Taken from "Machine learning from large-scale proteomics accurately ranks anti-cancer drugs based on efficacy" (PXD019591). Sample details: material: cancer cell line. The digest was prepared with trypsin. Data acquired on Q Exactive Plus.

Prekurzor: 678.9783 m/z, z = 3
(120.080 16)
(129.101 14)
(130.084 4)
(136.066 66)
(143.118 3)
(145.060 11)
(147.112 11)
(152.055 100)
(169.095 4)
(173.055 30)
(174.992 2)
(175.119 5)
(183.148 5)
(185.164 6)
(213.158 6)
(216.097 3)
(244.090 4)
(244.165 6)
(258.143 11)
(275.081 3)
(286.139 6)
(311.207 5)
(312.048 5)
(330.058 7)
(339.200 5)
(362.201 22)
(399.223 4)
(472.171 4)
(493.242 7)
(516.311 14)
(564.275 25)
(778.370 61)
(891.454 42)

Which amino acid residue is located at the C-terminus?
Lysine, symbol K.

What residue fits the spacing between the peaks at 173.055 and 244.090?
They sit 71.035 apart, and that matches alanine (A) (residue mass 71.037).

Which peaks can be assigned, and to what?
778.37 y7
891.45 y8
173.06 b1
564.28 y5
362.20 y3
129.10 y1-H2O
147.11 y1
145.06 a1
258.14 y2-NH3
493.24 y4
213.16 int(LV)
185.16 int(LV-CO)
286.14 int(VDA)
339.20 int(PAGI)
472.17 b4
399.22 int(LVDA)
130.08 y1-NH3
244.09 b2
169.10 int(PA)
275.08 int(NC[Carbamidomethyl])
216.10 a2

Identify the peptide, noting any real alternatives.
[Carbamyl]-EANNC[Carbamidomethyl]SSPAGILVDAMSQK - 0.90

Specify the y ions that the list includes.
y1, y3, y4, y5, y7 and y8.

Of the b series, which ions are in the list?
b1, b2 and b4.

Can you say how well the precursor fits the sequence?
Error -0.8 ppm vs. calculated m/z 678.9788.